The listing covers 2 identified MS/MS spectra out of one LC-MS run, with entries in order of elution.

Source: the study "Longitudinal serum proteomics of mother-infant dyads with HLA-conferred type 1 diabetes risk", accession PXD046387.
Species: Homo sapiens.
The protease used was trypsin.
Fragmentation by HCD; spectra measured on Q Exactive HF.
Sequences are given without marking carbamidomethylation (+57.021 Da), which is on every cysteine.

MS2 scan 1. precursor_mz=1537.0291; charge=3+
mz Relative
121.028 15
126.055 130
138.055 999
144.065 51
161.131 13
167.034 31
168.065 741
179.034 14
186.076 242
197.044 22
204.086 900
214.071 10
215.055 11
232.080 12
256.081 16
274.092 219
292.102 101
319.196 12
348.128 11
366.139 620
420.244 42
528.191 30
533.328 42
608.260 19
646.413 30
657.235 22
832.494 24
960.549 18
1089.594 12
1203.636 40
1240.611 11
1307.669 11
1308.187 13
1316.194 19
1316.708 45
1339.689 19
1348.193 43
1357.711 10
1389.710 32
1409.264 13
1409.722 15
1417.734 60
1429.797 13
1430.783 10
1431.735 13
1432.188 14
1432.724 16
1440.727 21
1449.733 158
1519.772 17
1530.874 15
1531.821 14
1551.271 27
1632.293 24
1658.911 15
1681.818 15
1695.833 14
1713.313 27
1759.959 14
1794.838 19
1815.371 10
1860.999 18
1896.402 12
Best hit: M[Oxidation]VSHHN[Glycan:HexNAc4Hex5NeuAc1]LTTGATLINEQWLLTTAK - 0.90
Modifications: oxidation on M1 and an N-glycan of composition HexNAc4Hex5NeuAc1 on N6; Formula: C191H310N38O90S; Calculated mass: 4608.0570 Da; Backbone bonds with an ion: 14 of 23
Fragment assignments: 319.196 -> y3 +TAK | 420.244 -> y4 +T | 533.328 -> y5 +L | 646.413 -> y6 +L | 832.494 -> y7 +W | 960.549 -> y8 +Q | 1089.594 -> y9 +E | 1203.636 -> y10 +N | 1316.708 -> y11 +I | 1429.797 -> y12 +L | 1658.911 -> y15 +GAT | 1759.959 -> y16 +T | 1860.999 -> y17 +T | 608.260 -> b5 | 138.055 -> HexNAc fragment oxonium | 144.065 -> HexNAc fragment oxonium | 168.065 -> HexNAc-2H2O oxonium | 186.076 -> HexNAc-H2O oxonium | 204.086 -> HexNAc oxonium | 274.092 -> NeuAc-H2O oxonium | 292.102 -> NeuAc oxonium | 366.139 -> HexHexNAc oxonium | 528.191 -> Hex2HexNAc oxonium | 657.235 -> HexHexNAcNeuAc oxonium | 1348.193 -> Y0++ | 1449.733 -> Y1++ | 1551.271 -> Y2++ | 1632.293 -> Y3++ | 1713.313 -> Y4++

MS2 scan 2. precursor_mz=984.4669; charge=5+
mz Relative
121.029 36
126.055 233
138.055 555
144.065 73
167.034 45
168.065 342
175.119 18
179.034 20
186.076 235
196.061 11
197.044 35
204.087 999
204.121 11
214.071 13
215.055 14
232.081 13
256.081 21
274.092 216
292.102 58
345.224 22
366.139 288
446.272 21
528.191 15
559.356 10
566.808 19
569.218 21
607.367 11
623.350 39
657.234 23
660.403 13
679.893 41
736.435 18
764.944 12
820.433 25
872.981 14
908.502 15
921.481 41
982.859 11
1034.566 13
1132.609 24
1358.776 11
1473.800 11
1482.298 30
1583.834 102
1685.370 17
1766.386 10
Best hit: LSLHRPALEDLLLGSEAN[Glycan:HexNAc5Hex4NeuAc1]LTCTLTGLR - 0.90
Modifications: an N-glycan of composition HexNAc5Hex4NeuAc1 on N18; Formula: C203H341N43O94S; Calculated mass: 4917.2946 Da; Backbone bonds with an ion: 16 of 26
Fragment assignments: 175.119 -> y1 +R | 345.224 -> y3 +GL | 446.272 -> y4 +T | 559.356 -> y5 +L | 660.403 -> y6 +T | 820.433 -> y7 +C | 921.481 -> y8 +T | 1034.566 -> y9 +L | 607.367 -> b5 | 1132.609 -> b10 | 566.808 -> b10++ | 623.350 -> b11++ +L | 1358.776 -> b12 +L | 679.893 -> b12++ | 736.435 -> b13++ +L | 764.944 -> b14++ +G | 872.981 -> b16++ +SE | 908.502 -> b17++ +A | 138.055 -> HexNAc fragment oxonium | 144.065 -> HexNAc fragment oxonium | 168.065 -> HexNAc-2H2O oxonium | 186.076 -> HexNAc-H2O oxonium | 204.087 -> HexNAc oxonium | 274.092 -> NeuAc-H2O oxonium | 292.102 -> NeuAc oxonium | 366.139 -> HexHexNAc oxonium | 528.191 -> Hex2HexNAc oxonium | 657.234 -> HexHexNAcNeuAc oxonium | 1482.298 -> Y0++ | 1583.834 -> Y1++ | 1685.370 -> Y2++